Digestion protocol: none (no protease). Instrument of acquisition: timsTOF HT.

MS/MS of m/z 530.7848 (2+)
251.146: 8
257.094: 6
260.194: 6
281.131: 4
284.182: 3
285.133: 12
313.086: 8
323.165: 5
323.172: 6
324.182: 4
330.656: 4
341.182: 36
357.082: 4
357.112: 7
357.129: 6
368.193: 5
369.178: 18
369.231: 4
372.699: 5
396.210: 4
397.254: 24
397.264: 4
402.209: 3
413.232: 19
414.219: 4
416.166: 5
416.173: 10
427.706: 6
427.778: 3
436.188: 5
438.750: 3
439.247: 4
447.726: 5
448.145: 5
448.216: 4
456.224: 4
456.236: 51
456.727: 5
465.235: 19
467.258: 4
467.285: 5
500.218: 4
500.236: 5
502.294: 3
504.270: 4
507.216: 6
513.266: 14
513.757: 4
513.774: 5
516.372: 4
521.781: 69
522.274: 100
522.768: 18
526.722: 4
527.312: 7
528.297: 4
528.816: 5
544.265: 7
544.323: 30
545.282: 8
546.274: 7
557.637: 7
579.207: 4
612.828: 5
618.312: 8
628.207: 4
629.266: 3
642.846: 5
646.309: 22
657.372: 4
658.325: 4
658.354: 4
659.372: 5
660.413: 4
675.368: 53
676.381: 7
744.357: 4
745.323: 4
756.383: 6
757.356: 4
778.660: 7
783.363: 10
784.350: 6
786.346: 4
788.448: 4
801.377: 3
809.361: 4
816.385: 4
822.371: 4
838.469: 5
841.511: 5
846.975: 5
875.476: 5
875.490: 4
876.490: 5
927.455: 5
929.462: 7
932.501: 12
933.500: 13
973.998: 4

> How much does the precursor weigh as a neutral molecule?
Applying (m/z − 1.00728) × 2 yields 1059.555 Da.

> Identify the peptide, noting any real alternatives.
QGSLMFHKL [high, 99%]

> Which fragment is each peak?
260.194  y2
397.254  y3
544.323  y4
675.368  y5
788.448  y6
875.476  y7
932.501  y8
801.377  b7
929.462  b8
465.235  b8 2+
368.193  b4-H2O
369.178  b4-NH3
500.218  b5-NH3
646.309  b6-H2O
783.363  b7-H2O
784.350  b7-NH3
456.236  b8-H2O 2+
456.727  b8-NH3 2+
521.781  precursor-H2O 2+
522.274  precursor-NH3 2+
285.133  int FH
416.173  int MFH
544.265  int MFHK
933.500  y8 13C

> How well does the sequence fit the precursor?
The calculated m/z equals 530.7840; accordingly, the error equals +1.4 ppm.

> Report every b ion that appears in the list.
b7 and b8.